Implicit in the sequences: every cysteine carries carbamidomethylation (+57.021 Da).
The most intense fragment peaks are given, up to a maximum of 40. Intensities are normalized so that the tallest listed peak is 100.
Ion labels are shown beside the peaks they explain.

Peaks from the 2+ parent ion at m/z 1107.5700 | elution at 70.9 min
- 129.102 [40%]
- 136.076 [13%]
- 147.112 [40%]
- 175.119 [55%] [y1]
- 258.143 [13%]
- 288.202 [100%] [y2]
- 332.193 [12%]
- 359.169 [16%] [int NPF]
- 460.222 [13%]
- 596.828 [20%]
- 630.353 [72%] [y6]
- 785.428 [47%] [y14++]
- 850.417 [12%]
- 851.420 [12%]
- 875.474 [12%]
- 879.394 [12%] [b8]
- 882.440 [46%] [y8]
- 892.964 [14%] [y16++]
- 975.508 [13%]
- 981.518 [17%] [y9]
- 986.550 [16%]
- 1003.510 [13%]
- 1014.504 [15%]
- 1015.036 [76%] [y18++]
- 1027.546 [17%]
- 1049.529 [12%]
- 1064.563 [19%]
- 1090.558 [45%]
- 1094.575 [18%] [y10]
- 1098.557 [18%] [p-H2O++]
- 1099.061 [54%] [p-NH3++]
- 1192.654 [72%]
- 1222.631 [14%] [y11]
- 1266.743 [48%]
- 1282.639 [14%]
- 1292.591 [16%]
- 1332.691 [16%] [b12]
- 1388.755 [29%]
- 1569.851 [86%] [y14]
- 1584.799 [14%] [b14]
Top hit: ANPFNTPHLQLVHDGLGDLR
Reliability: secure, 99%
Competing matches: none close
Formula: C98H152N30O29 | Calculated monoisotopic mass: 2213.1341 Da | Share of listed intensity explained: 57% | Protein match: Solute carrier family 25 member 3 (SLC25A3, Q00325) | Location: 11-30 | Organism: Homo sapiens

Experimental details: The sample analysed here came from Homo sapiens. Protein digestion was performed with trypsin. Precursor fragmentation: HCD.